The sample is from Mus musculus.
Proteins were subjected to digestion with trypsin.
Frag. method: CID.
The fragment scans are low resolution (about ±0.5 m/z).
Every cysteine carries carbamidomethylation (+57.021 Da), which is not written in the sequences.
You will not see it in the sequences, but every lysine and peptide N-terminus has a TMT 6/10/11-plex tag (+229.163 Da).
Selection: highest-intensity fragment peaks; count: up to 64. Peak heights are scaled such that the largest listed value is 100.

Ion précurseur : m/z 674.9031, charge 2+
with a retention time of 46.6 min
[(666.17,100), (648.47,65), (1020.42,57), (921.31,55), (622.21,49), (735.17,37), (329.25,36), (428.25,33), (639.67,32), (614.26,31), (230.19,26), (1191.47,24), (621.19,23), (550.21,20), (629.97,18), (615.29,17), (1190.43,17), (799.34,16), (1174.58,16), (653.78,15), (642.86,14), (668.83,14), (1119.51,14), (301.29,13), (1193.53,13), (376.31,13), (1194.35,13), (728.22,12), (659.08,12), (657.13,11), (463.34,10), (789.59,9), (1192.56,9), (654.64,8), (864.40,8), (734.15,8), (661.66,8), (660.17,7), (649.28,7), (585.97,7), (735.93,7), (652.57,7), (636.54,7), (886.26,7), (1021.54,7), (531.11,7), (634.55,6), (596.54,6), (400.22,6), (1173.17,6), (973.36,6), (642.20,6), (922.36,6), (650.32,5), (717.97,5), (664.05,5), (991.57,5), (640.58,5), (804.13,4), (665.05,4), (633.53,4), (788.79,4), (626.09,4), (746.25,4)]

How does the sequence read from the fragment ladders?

The neutral mass of the precursor (m/z 674.9031, 2+) is 1347.792 Da.

Beginning at water plus a proton (19.018), read the y ions from the C-terminus:
y1 376.31: +357.29 = K(+229.16)
y2 463.34: +87.03 = S
y3 550.21: +86.87 = S
y4 621.19: +70.98 = A
y5 735.17: +113.98 = N
y6 921.31: +186.14 = W
y7 1020.42: +99.11 = V
From the end of the y ladder to the whole peptide (MH+): 328.38 = V with the terminal +229.16

b ions, from the N-terminus, starting at a proton (1.007):
b1 329.25: +328.24 = V with the terminal +229.16
b2 428.25: +99.00 = V
b3 614.26: +186.01 = W
b4 728.22: +113.96 = N
b5 799.34: +71.12 = A
b6 886.26: +86.92 = S
b7 973.36: +87.10 = S
Going from the last b ion to the whole peptide (MH+ minus water): 357.43 = K(+229.16)

It matches VVWNASSK, which is 1347.792 Da by calculation.

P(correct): 99%
Peak assignments: {"a1": 301.29, "b1": 329.25, "y1": 376.31, "a2": 400.22, "b2": 428.25, "y2": 463.34, "y3": 550.21, "b3": 614.26, "y4": 621.19, "p-18^2+": 666.17, "b4": 728.22, "y5": 735.17, "b5": 799.34, "b6": 886.26, "y6": 921.31, "y6 iso1": 922.36, "b7": 973.36, "y7": 1020.42, "y7 iso1": 1021.54}